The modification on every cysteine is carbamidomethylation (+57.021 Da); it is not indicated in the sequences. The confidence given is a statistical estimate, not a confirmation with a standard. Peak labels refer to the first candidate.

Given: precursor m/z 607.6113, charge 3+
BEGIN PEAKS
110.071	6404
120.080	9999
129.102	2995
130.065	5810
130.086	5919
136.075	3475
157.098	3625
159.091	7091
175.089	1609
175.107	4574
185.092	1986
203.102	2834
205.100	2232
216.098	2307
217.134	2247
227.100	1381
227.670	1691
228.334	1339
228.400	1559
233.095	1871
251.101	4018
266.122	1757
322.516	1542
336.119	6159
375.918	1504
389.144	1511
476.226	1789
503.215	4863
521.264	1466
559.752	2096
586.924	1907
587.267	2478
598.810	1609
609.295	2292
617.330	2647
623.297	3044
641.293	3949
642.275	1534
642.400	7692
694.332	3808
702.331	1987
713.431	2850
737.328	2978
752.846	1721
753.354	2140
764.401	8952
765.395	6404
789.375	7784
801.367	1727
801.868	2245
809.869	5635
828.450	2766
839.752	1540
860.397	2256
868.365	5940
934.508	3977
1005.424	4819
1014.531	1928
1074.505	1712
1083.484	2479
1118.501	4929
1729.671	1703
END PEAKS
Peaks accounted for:
  110.071 immonium H
  120.080 immonium F
  159.091 immonium W
  175.107 a2
  185.092 b2-H2O
  203.102 b2
  503.215 y8 2+
  559.752 y9 2+
  609.295 y10 2+
  702.331 y11 2+
  737.328 y6
  752.846 y12 2+
  753.354 y12 2+ isotope
  801.367 y13-NH3 2+
  801.868 y13-NH3 2+ isotope
  809.869 y13 2+
  860.397 y14 2+
  868.365 y7
  1005.424 y8
  1118.501 y9
Interpretation: TTNTWVLHMDGENFR 90%
Modifications: none | Chemical formula: C79H117N23O25S | Theoretical neutral mass: 1819.8312 Da | Explained intensity: 38% | Cleavages seen: 9 of 14 | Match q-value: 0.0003 | Protein match: Fas apoptotic inhibitory molecule 1 (FAIM, Q9NVQ4) | Neutral mass: 1819.812 Da

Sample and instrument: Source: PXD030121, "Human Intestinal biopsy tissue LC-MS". Material from Homo sapiens was analysed. Biopsy ground in liquid nitrogen, TCA/acetone precipitation, urea solubilisation, reduction/alkylation, trypsin digestion; EASY-nLC 1200 nanoflow LC, Orbitrap Exploris 480, label-free. Sample details: material: colon biopsy tissue; clinical group: severe ulcerative colitis; treatment: none (no infliximab history). Protease: trypsin. These are HCD spectra acquired on Orbitrap Exploris 480.